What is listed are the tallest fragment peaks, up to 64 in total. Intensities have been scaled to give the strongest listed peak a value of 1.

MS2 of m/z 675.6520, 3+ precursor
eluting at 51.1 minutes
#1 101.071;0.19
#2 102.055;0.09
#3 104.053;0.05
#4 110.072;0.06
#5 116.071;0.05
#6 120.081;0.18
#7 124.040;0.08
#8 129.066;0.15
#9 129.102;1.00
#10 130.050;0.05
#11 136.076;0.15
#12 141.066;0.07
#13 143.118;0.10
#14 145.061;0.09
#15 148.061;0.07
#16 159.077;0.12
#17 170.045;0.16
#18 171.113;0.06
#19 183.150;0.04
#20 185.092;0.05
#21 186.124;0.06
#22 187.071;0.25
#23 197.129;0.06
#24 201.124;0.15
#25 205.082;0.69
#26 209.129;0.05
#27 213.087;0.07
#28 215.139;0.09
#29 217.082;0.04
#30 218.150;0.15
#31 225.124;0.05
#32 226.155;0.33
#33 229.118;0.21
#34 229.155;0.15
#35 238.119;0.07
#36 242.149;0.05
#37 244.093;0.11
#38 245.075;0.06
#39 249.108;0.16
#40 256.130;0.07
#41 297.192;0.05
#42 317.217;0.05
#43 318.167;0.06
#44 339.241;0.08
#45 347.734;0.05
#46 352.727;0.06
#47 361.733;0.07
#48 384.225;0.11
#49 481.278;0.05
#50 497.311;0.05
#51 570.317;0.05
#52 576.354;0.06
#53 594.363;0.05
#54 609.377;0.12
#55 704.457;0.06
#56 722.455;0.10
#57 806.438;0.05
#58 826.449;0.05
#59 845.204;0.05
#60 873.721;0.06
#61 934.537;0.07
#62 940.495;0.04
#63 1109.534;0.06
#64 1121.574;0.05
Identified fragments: 101.071 = a2 | 102.055 = imm(E) | 104.053 = imm(M) | 120.081 = imm(F) | 129.066 = b2 | 201.124 = y2-NH3 | 218.150 = y2 | 244.093 = b3 | 317.217 = y3 | 1109.534 = y11
Likeliest peptide: AGDSDGDGKIGADEFAAMVKA (0.90)
Chemical formula: C84H133N23O33S | Precursor error: +9.1 ppm | Intensity explained: 17% | Bonds covered: 5 of 20 | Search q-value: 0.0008 | Residues whose order the peaks leave open: A1-G2, S4-I10, G11-M18, K20-A21

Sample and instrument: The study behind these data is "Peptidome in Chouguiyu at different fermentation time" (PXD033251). The sample was sourced from Siniperca chuatsi. Recorded for this sample: material: fermented fish (Chouguiyu); treatment: spontaneous fermentation; time: 8 days fermentation; extract: peptide extract (0.01 M HCl, ethanol deproteinised). Peptides analyzed as is, no protease digest. Tandem mass spectra were obtained on Q Exactive HF by means of HCD fragmentation.